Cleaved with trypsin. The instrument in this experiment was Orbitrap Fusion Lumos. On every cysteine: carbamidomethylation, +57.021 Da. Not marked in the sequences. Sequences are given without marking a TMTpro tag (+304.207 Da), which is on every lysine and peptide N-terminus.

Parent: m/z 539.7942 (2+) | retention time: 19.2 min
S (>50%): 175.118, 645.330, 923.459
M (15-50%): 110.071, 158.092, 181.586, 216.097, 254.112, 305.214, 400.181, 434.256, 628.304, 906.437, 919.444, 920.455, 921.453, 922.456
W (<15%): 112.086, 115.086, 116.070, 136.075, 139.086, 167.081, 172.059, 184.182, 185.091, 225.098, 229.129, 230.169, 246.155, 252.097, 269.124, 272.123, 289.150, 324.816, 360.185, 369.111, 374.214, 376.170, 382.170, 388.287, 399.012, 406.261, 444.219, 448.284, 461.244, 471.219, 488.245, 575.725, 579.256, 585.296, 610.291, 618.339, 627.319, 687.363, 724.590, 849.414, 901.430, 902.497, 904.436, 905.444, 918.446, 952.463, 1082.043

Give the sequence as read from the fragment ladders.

A precursor at m/z 539.7942 with charge 2+ means a neutral mass of 1077.574 Da.

y-ion ladder, read starting at the C-terminus, from H2O plus a proton (19.018):
y1 175.118: +156.100 = R
y2 246.155: +71.037 = A
y3 374.214: +128.059 = Q
y4 461.244: +87.030 = S
y6 645.330: +184.086 = a gap (could be P + S, in either order)
Mass difference, last y ion to MH+: 433.25 = E with the terminal +304.21

b ladder (N-terminus first), start = proton (1.007):
b1 434.256: +433.249 = E with the terminal +304.21
b3 618.339: +184.083 = a gap (could be P + S, in either order)

Reading, N- to C-terminus: E{184.083}SQAR (unresolved stretches are given as masses).

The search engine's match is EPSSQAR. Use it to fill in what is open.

The gap of 184.083 is PS, calculated 184.085.
The whole peptide comes to 1077.574 Da, against 1077.574 measured.

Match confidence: highly likely
Explained peaks: 112.09 imm R-NH3 | 158.09 y1-NH3 | 175.12 y1 | 229.13 y2-NH3 | 246.16 y2 | 254.11 int PSS-H2O | 272.12 int PSS | 305.21 whole tag | 374.21 y3 | 400.18 int PSSQ | 406.26 a1 | 434.26 b1 | 444.22 y4-NH3 | 461.24 y4 | 471.22 int PSSQA | 618.34 b3 | 627.32 y6-H2O | 628.30 y6-NH3 | 645.33 y6 | 687.36 b4-H2O